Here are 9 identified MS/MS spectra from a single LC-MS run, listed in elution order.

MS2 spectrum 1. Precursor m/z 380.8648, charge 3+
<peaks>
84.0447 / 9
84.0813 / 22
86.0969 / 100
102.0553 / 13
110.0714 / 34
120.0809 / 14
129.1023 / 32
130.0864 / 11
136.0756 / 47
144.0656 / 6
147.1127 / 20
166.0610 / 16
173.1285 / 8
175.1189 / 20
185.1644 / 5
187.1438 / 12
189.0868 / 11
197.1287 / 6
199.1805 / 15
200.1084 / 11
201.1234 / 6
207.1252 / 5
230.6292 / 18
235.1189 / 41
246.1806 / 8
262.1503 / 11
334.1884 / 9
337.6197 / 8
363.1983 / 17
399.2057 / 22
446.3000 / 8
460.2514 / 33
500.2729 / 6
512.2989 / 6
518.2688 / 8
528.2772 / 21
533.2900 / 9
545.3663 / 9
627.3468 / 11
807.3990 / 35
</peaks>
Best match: VPHPSYPSTR 99%
Observed mass: 1139.573 Da
Peak identities: 175.12 is y1, 363.20 is y3, 460.25 is y4, 230.63 is y4++, 807.40 is y7, 197.13 is b2, 334.19 is b3, 518.27 is b5, 110.07 is H immonium, 136.08 is Y immonium

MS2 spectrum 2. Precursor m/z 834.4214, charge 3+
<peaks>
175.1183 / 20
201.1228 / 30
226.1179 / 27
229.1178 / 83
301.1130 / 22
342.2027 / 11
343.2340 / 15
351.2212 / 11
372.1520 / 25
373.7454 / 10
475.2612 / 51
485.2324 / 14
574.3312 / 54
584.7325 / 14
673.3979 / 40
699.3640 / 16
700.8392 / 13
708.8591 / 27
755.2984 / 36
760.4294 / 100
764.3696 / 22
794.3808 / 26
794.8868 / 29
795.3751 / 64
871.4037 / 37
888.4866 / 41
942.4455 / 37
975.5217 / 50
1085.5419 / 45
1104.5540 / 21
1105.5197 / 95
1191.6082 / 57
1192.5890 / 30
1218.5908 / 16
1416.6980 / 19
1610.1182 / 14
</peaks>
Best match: VEINKDKEEPQSESQSVVSNVR 99%
Observed mass: 2500.242 Da
Peak identities: 175.12 is y1, 475.26 is y4, 574.33 is y5, 673.40 is y6, 760.43 is y7, 888.49 is y8, 975.52 is y9, 1104.55 is y10, 1191.61 is y11, 1416.70 is y13, 708.86 is y13++, 229.12 is b2, 342.20 is b3, 699.36 is b6, 1085.54 is b9, 871.40 is b15++, 764.37 is y14-H2O++, 1192.59 is y21-H2O++, 1105.52 is b20-H2O++, 201.12 is a2, 226.12 is PQ internal

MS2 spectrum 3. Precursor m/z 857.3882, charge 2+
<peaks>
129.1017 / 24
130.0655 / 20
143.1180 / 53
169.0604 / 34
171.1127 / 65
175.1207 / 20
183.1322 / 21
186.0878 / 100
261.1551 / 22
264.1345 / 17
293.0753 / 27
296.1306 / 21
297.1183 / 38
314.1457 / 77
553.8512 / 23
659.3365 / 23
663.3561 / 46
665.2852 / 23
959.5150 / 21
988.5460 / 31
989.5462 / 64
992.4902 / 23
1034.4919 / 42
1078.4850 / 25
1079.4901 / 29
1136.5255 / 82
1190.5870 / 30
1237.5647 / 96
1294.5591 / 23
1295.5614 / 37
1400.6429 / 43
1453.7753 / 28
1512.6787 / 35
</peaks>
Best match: GQQYTGSDDVAMNSIK 90%
Observed mass: 1712.762 Da
Peak identities: 663.36 is y6, 992.49 is y9, 1079.49 is y10, 1136.53 is y11, 1237.56 is y12, 1400.64 is y13, 186.09 is b2, 314.15 is b3, 129.10 is y1-H2O, 169.06 is b2-NH3, 296.13 is b3-H2O, 297.12 is b3-NH3, 143.12 is VA-CO internal, 171.11 is VA internal

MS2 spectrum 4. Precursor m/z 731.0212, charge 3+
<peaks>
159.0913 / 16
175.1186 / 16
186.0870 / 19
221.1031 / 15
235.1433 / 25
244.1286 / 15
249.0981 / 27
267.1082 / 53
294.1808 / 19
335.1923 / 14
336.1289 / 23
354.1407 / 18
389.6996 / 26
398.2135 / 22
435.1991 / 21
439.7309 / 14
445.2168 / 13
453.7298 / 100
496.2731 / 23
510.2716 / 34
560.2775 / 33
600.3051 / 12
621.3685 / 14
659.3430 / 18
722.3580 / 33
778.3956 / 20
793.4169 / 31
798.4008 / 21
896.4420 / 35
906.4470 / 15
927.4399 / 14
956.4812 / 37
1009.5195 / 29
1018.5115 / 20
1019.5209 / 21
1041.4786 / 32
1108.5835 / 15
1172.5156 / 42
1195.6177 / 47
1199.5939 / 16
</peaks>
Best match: ALRDHGQQIMNETTNFTSK 90%
Observed mass: 2190.042 Da
Peak identities: 335.19 is y3, 798.40 is y7, 927.44 is y8, 1041.48 is y9, 1172.52 is y10, 778.40 is b7, 389.70 is b7++, 906.45 is b8, 453.73 is b8++, 1019.52 is b9, 510.27 is b9++, 445.22 is b8-NH3++

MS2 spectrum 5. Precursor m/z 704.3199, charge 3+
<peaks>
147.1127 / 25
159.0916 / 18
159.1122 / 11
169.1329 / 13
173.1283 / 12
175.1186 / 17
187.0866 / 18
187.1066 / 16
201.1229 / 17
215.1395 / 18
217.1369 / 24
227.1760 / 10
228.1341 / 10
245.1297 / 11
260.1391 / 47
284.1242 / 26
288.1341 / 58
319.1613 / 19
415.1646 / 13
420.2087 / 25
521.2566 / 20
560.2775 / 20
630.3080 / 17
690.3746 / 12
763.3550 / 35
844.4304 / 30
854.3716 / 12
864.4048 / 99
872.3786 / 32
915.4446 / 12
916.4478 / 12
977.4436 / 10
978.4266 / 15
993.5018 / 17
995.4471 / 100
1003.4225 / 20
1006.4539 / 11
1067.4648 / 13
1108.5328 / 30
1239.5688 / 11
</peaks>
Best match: TWVDSPGEMIMTNQTTGDK 99%
Observed mass: 2109.938 Da
Peak identities: 147.11 is y1, 319.16 is y3, 420.21 is y4, 521.26 is y5, 763.36 is y7, 864.40 is y8, 995.45 is y9, 1108.53 is y10, 1239.57 is y11, 288.13 is b2, 872.38 is b8, 1003.42 is b9, 977.44 is y9-H2O, 978.43 is y9-NH3, 854.37 is b8-H2O, 260.14 is a2, 217.14 is MI-CO internal, 245.13 is MI internal, 284.12 is PGE internal, 415.16 is PGEM internal, 159.09 is W immonium

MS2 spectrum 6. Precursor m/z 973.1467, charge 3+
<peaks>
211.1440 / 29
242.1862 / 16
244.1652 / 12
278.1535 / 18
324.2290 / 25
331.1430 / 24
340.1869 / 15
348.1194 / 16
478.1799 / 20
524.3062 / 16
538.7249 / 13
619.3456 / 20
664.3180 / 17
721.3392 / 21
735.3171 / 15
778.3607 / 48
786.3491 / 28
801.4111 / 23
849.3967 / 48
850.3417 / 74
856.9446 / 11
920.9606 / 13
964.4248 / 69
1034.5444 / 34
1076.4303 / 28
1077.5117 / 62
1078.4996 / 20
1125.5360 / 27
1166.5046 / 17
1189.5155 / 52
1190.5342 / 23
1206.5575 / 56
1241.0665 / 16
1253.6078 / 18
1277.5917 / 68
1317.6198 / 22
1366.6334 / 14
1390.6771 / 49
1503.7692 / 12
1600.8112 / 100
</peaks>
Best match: MAQM(+15.99)KEDPELKPILAEIDAGGPSAMMK 90% / M(+15.99)AQMKEDPELKPILAEIDAGGPSAMMK 10%
The fragments leave the site open.
Observed mass: 2916.418 Da
Peak identities for the leading candidate: 278.15 is y2, 664.32 is y6, 721.34 is y7, 778.36 is y8, 849.40 is y9, 964.42 is y10, 1077.51 is y11, 1206.56 is y12, 1277.59 is y13, 1390.68 is y14, 1503.77 is y15, 1600.81 is y16, 1034.54 is y20++, 331.14 is b3, 478.18 is b4, 735.32 is b6, 850.34 is b7, 1076.43 is b9, 538.72 is b9++, 1189.52 is b10, 1317.62 is b11, 920.96 is b16++, 786.35 is b7-CH4SO, 211.14 is PI internal, 242.19 is LK internal, 324.23 is PIL internal, 340.19 is PEL internal, 524.31 is PILAE internal

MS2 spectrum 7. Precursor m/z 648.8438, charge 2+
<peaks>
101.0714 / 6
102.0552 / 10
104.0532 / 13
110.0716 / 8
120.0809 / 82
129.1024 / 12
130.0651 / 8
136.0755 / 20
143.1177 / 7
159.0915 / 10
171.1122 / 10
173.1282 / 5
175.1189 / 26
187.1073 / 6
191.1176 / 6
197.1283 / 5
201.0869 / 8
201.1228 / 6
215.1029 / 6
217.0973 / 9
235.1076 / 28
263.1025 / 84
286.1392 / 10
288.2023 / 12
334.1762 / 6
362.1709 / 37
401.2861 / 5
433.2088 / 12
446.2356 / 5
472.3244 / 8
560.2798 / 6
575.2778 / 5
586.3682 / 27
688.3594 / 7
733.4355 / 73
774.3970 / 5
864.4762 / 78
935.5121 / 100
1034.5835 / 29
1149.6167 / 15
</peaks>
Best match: FDVAMFNAILR 99%
Observed mass: 1295.673 Da
Peak identities: 175.12 is y1, 288.20 is y2, 401.29 is y3, 472.32 is y4, 586.37 is y5, 733.44 is y6, 864.48 is y7, 935.51 is y8, 1034.58 is y9, 1149.62 is y10, 263.10 is b2, 362.17 is b3, 433.21 is b4, 235.11 is a2, 334.18 is a3, 143.12 is VA-CO internal, 171.11 is VA internal, 187.11 is DV-CO internal, 215.10 is DV internal, 286.14 is DVA internal, 104.05 is M immonium, 120.08 is F immonium

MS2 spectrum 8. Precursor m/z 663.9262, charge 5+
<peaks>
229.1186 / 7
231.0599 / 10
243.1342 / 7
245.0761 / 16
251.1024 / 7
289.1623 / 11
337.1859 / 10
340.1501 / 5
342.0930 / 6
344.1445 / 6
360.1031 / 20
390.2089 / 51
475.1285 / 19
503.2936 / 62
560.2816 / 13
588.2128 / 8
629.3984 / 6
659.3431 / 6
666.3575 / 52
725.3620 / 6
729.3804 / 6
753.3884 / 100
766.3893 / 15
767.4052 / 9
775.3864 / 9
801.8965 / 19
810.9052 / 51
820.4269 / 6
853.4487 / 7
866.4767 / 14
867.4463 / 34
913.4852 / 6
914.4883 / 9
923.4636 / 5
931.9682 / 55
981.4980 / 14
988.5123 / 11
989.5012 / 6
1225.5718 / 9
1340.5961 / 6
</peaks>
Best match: KKDFETAIQHYSTAIEIDDEDISYLTNR 99%
Observed mass: 3314.595 Da
Peak identities: 289.16 is y2, 390.21 is y3, 503.29 is y4, 666.36 is y5, 753.39 is y6, 866.48 is y7, 981.50 is y8, 1225.57 is y10, 1340.60 is y11, 820.43 is b7, 775.39 is b13++, 810.91 is b14++, 867.45 is b15++, 931.97 is b16++, 988.51 is b17++, 659.34 is b17+++, 801.90 is b14-H2O++, 923.46 is b16-NH3++, 229.12 is ID internal, 231.06 is DD internal, 243.13 is IE internal, 245.08 is DE internal, 251.10 is YS internal, 342.09 is DDE-H2O internal, 344.14 is IDD internal, 360.10 is DDE internal, 475.13 is DDED internal

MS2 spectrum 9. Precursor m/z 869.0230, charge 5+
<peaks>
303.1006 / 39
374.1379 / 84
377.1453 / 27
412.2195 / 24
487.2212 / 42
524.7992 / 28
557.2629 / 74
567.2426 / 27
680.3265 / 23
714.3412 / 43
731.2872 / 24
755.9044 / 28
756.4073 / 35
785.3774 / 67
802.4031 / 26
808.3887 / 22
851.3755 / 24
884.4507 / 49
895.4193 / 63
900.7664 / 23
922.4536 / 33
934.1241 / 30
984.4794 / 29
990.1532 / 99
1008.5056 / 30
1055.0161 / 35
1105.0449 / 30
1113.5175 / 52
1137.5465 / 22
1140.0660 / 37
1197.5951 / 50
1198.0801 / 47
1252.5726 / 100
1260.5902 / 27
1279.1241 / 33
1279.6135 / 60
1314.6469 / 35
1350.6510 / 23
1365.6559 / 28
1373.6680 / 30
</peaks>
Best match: NENKEVAVNDFLPATAAYDAVQHSMDLYADYVVENLRR 90%
Observed mass: 4340.079 Da
Peak identities: 524.80 is y8++, 412.22 is y10+++, 755.90 is y12++, 922.45 is y15++, 1055.02 is y17++, 1140.07 is y19++, 1197.60 is y20++, 1279.12 is y21++, 1314.65 is y22++, 934.12 is y24+++, 990.15 is y26+++, 714.34 is b6, 785.38 is b7, 884.45 is b8, 1113.52 is b10, 557.26 is b10++, 1260.59 is b11, 1373.67 is b12, 377.15 is NDF internal, 756.41 is y12++ iso1

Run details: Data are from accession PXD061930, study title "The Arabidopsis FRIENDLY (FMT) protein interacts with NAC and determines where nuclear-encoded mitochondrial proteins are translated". This one is from Arabidopsis thaliana. The sample: material: seedlings; time: 8 days growth, 6 h biotin labelling; medium: liquid medium; extract: streptavidin-purified biotinylated proteins, on-bead trypsin digest. Peptides were produced with trypsin as the protease. Measurements were performed with Q Exactive Plus as the instrument.